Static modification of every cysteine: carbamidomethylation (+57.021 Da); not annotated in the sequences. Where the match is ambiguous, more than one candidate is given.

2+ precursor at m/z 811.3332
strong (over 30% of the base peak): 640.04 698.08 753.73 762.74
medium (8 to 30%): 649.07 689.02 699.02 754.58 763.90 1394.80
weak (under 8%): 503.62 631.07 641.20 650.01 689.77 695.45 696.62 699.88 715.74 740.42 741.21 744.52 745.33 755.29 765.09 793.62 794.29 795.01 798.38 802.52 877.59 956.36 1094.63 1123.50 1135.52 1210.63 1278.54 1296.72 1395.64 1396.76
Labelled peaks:
* 503.62 = y4
* 649.07 = y12-H3PO4 2+
* 689.02 = y12-H2O 2+
* 695.45 = a7
* 698.08 = y12 2+
* 762.74 = p-H3PO4 2+
* 798.38 = y6
* 802.52 = p-H2O 2+
* 1123.50 = y9
* 1210.63 = y10
* 1296.72 = y12-H3PO4
* 1394.80 = y12
* 1395.64 = y12 iso1
ID: VQPSSS(ph)GTS(ph)QLQSR - 35%; alternatively VQPSSS(ph)GTSQLQS(ph)R - 20%; alternatively VQPSS(ph)SGTS(ph)QLQSR - 15%; alternatively VQPSS(ph)SGTSQLQS(ph)R - 10%
Positional isomers that this scan does not fully resolve.

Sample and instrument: Species sampled: Arabidopsis thaliana. Sample details: strain: Columbia-0; genotype: wild type; time: 10 d growth, 5 min treatment; medium: modified Murashige and Skoog liquid medium with 1% sucrose; extract: soluble fraction, phosphopeptides enriched by TiO2; fraction: SCX fraction 3. MS/MS acquired on LTQ Orbitrap. Fragment masses are of low resolution, good to about 0.5 m/z.